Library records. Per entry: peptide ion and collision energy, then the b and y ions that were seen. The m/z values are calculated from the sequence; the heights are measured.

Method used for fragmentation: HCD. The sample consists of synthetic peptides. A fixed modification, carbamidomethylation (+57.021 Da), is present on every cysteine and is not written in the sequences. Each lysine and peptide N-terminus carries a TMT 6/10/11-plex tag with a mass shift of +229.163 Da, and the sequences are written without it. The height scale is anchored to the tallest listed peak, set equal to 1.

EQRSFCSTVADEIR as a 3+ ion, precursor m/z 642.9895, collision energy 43
175.119 [0.90] = y1, 288.203 [1.00] = y2, 322.190 [0.14] = b3²⁺, 359.213 [0.20] = b1, 365.706 [0.04] = b4²⁺
417.246 [0.43] = y3, 439.240 [0.03] = b5²⁺, 487.271 [0.09] = b2, 519.255 [0.05] = b6²⁺, 532.273 [0.06] = y4
562.771 [0.06] = b7²⁺, 603.310 [0.15] = y5, 613.295 [0.18] = b8²⁺, 662.829 [0.09] = b9²⁺, 698.348 [0.06] = b10²⁺
702.378 [0.08] = y6, 755.862 [0.23] = b11²⁺, 784.878 [0.03] = y13²⁺, 803.426 [0.05] = y7, 820.383 [0.03] = b12²⁺
890.458 [0.07] = y8, 1050.488 [0.05] = y9, 1197.557 [0.03] = y10, 1225.583 [0.01] = b8, 1284.589 [0.03] = y11

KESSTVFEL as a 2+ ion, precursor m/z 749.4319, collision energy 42
132.102 [0.06] = y1, 261.145 [0.01] = y2, 445.771 [0.41] = b4²⁺, 496.295 [1.00] = b5²⁺, 545.829 [0.36] = b6²⁺
587.428 [0.08] = b1, 619.363 [0.10] = b7²⁺, 683.885 [0.04] = b8²⁺, 716.471 [0.05] = b2, 803.503 [0.03] = b3
890.535 [0.08] = b4, 991.582 [0.13] = b5, 1090.651 [0.05] = b6

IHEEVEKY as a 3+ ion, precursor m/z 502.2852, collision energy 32
182.081 [0.07] = y1, 240.660 [0.21] = b2²⁺, 305.182 [0.39] = b3²⁺, 343.254 [0.19] = b1, 369.703 [1.00] = b4²⁺
419.237 [0.17] = b5²⁺, 480.313 [0.49] = b2, 483.758 [0.09] = b6²⁺, 539.339 [0.51] = y2, 609.356 [0.17] = b3
662.387 [0.02] = b7²⁺, 668.382 [0.72] = y3, 738.398 [0.27] = b4, 767.450 [0.35] = y4, 837.467 [0.04] = b5
896.493 [0.13] = y5, 966.509 [0.01] = b6, 1025.535 [0.03] = y6

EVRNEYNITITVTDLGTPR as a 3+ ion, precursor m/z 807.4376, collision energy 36
175.119 [0.33] = y1, 272.172 [0.18] = y2, 307.695 [0.05] = b3²⁺, 359.213 [0.09] = b1, 364.716 [0.04] = b4²⁺
373.219 [0.02] = y3, 429.238 [0.18] = b5²⁺, 429.738 [0.08] = y8²⁺, 430.241 [0.10] = y4, 458.281 [0.09] = b2
510.769 [0.06] = b6²⁺, 543.325 [1.00] = y5, 567.791 [0.77] = b7²⁺, 614.382 [0.03] = b3, 624.333 [0.32] = b8²⁺
643.869 [0.06] = y12²⁺, 658.352 [0.17] = y6, 674.857 [0.77] = b9²⁺, 731.399 [0.29] = b10²⁺, 759.400 [0.45] = y7
781.922 [0.33] = b11²⁺, 782.422 [0.25] = y14²⁺, 831.457 [0.09] = b12²⁺, 857.468 [0.08] = b5, 858.468 [0.30] = y8
939.494 [0.41] = b14²⁺, 959.516 [0.68] = y9, 1020.531 [0.07] = b6, 1024.547 [0.16] = b16²⁺, 1031.550 [0.15] = y18²⁺
1072.600 [0.34] = y10, 1123.597 [0.17] = b18²⁺, 1134.574 [0.33] = b7, 1173.647 [0.35] = y11, 1247.658 [0.11] = b8
1286.731 [0.09] = y12, 1348.706 [0.11] = b9, 1400.774 [0.05] = y13, 1461.790 [0.05] = b10